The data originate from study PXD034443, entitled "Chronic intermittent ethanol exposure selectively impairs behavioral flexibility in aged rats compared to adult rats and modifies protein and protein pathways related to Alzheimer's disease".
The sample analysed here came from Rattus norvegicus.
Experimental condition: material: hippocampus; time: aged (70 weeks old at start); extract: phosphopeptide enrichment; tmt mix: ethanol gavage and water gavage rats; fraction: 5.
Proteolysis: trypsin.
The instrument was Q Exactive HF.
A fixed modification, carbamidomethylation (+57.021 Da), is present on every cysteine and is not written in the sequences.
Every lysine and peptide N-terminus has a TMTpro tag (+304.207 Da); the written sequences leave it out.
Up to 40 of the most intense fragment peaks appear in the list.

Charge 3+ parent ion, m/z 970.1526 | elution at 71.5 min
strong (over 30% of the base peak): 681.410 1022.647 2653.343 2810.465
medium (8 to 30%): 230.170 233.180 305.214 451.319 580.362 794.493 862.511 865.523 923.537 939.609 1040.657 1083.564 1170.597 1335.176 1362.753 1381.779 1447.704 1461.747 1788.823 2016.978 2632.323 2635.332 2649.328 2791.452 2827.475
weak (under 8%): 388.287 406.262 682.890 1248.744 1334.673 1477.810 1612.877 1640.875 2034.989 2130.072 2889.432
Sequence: TTKT[+79.9663]PEDGGYSCEITEK
Estimated confidence: secure, 98%
Next best: none
Theoretical neutral mass: 2907.4395 Da | Precursor error: -1.2 ppm | Share of listed intensity explained: 47% | Protein match: Microtubule-associated protein 1B (Map1b, P15205) | Position in protein: 1922-1938 | Residues the ladder does not order: T2-K3, P5-D7, G8-Y10
Peaks accounted for:
305.214 → whole tag
406.262 → b1
451.319 → y1
580.362 → y2
681.410 → y3
794.493 → y4
923.537 → y5
939.609 → b3
1022.647 → b4-H3PO4
1083.564 → y6
1170.597 → y7
1248.744 → b6-H3PO4
1447.704 → y10
1461.747 → b7
1477.810 → b9-H3PO4
1640.875 → b10-H3PO4
1788.823 → y13
2016.978 → b13-H3PO4
2130.072 → b14-H3PO4